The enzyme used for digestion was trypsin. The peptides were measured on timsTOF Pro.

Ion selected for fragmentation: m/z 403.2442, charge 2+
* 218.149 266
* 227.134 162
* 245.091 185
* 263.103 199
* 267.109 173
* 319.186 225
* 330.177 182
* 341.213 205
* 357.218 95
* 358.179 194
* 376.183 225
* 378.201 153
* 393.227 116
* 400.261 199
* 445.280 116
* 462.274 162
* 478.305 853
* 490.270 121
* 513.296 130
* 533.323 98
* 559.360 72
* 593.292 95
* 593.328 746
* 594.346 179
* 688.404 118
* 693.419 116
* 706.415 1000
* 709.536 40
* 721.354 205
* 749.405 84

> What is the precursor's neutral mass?
With 1.00728 as the proton mass, (m/z − 1.00728) × 2 = 804.474 Da.

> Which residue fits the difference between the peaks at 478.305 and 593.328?
The residue mass of aspartate (D) is 115.027, which matches the gap of 115.023.

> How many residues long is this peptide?
Number of residues: 7.

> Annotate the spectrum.
  218.15 y2 +AK
  478.31 y4 +FL
  593.33 y5 +D
  706.42 y6 +L
  688.40 y6-H2O
  263.10 DF internal

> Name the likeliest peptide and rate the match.
VLDFLAK, fairly confident, 95%

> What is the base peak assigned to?
m/z 706.415 is y6: the last 6 residues (LDFLAK), charge 1+.

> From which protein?
Peptidyl-tRNA hydrolase (pth, A0A1M5HD77), residues 85 to 91.